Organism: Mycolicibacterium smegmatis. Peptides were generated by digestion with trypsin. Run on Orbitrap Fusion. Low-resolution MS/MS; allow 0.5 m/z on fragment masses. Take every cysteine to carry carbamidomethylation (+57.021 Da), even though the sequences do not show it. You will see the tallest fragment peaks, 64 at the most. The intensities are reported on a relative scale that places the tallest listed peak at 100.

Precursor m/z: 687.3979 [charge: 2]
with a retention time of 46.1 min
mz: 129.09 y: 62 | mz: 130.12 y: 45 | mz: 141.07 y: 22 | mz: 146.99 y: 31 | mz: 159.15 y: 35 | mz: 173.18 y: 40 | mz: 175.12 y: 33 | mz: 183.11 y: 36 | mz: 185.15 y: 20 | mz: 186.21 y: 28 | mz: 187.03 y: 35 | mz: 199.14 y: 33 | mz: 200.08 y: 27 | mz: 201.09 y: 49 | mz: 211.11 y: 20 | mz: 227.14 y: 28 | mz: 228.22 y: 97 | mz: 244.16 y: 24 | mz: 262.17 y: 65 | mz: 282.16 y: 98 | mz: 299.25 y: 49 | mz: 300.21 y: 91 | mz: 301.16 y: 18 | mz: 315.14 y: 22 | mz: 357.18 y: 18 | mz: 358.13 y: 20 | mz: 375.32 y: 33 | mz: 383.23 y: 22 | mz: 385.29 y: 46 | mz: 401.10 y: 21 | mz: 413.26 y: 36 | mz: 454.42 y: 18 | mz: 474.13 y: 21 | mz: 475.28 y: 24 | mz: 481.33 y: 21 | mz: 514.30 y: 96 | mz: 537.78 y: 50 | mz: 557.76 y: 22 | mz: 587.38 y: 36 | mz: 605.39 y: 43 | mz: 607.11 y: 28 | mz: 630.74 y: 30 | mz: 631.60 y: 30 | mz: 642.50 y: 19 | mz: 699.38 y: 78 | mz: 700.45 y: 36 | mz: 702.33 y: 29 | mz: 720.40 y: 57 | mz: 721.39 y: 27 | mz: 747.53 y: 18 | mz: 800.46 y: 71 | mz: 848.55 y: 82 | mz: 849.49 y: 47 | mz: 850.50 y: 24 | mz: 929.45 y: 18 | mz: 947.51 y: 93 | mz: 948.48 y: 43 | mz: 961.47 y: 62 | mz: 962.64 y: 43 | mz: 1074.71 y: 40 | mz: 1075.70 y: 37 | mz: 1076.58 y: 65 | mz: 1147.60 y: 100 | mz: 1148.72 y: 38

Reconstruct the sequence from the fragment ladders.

Given a precursor m/z of 687.3979 and a charge of 2+, the neutral mass equals 1372.781 Da.

y series | from C-terminus | start H2O + H+ (19.018):
y1 146.99: +127.97 = K/Q
y2 262.17: +115.18 = D
y3 375.32: +113.15 = L/I
y5 605.39: +230.07 = a gap consistent with D + D, or E + T, or M + V
y6 720.40: +115.01 = D
y7 848.55: +128.15 = K/Q
y8 961.47: +112.92 = L/I
y9 1074.71: +113.24 = L/I
Spacing between the final y ion and MH+: 299.08 = a gap consistent with L/I + W

b ions: N-terminus first, starting mass one proton (1.007):
b2 201.09: +200.08 = a gap consistent with A + E, or L/I + S, or T + V
b3 300.21: +99.12 = V
b4 413.26: +113.05 = L/I

These steps get as far as <gap 200.08>VLL(K/Q)D<gap 230.07>LD(K/Q), leaving the gaps open. Mass does not tell L from I, so L stands for either.

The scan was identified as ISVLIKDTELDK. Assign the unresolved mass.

200.08 Da is IS, whose residues add up to 200.116.
230.07 Da is TE, whose residues add up to 230.090.
Total: 1372.781 Da calculated, 1372.781 Da from the precursor.

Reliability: confident, 99%
Annotated peaks:
146.99	y1
262.17	y2
375.32	y3
605.39	y5
720.40	y6
848.55	y7
961.47	y8
481.33	y8++
1074.71	y9
537.78	y9++
201.09	b2
300.21	b3
413.26	b4
129.09	y1-H2O
244.16	y2-H2O
357.18	y3-H2O
358.13	y3-NH3
702.33	y6-H2O
183.11	b2-H2O
282.16	b3-H2O
173.18	a2
721.39	y6 isotope
849.49	y7 isotope
962.64	y8 isotope